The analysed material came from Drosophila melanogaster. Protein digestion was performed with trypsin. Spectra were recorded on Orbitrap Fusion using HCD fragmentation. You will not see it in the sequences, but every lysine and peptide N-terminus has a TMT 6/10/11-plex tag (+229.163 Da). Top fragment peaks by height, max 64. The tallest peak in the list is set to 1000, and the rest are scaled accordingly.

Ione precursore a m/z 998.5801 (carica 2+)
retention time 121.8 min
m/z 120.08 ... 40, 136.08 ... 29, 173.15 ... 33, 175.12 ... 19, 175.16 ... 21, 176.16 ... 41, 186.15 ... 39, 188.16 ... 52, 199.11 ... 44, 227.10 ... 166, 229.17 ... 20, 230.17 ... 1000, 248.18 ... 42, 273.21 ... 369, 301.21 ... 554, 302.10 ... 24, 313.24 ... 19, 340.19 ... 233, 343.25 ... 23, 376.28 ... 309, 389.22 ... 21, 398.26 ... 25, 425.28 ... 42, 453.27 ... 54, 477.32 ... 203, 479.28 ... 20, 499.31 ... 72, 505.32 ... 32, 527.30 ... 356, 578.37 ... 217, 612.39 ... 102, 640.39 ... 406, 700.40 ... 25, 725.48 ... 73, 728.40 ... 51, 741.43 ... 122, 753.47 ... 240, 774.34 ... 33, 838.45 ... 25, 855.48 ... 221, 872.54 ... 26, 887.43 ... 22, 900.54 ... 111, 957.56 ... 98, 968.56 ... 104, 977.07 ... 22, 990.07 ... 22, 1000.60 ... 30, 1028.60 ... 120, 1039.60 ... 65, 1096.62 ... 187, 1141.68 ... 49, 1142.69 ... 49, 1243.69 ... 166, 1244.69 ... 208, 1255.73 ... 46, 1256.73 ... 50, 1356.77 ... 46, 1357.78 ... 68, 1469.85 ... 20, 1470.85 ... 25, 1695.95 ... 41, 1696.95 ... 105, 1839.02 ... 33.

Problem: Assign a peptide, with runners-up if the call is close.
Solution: APELIFGAINYTTK
Confidence in the match: confident, 99%

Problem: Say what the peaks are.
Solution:
230.17 cleaved tag
301.21 b1
640.39 b4
273.21 a1
527.30 b3
376.28 y1
753.47 b5
340.19 int PEL
855.48 y5
578.37 y3
1244.69 y9 isotope
477.32 y2
1096.62 y8
1243.69 y9
227.10 int PE
741.43 y4
1028.60 b8
900.54 b6
968.56 y6
612.39 a4
957.56 b7
725.48 a5
499.31 a3
1357.78 y10 isotope
1039.60 y7
453.27 int PELI
1256.73 b10 isotope
1142.69 b9 isotope
1141.68 b9
1255.73 b10
1356.77 y10
199.11 int PE-CO
1695.95 y13
120.08 immonium F
1000.60 a8
136.08 immonium Y
872.54 a6
398.26 b2
1470.85 y11 isotope
838.45 y5-NH3
990.07 precursor-NH3++
389.22 int IFGA
1469.85 y11

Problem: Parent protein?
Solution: Protein kinase shaggy (sgg, P18431), residues 222 to 235 (not unique: other genes encoding it, 2).

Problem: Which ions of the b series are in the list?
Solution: b1, b2, b3, b4, b5, b6, b7, b8, b9 and b10.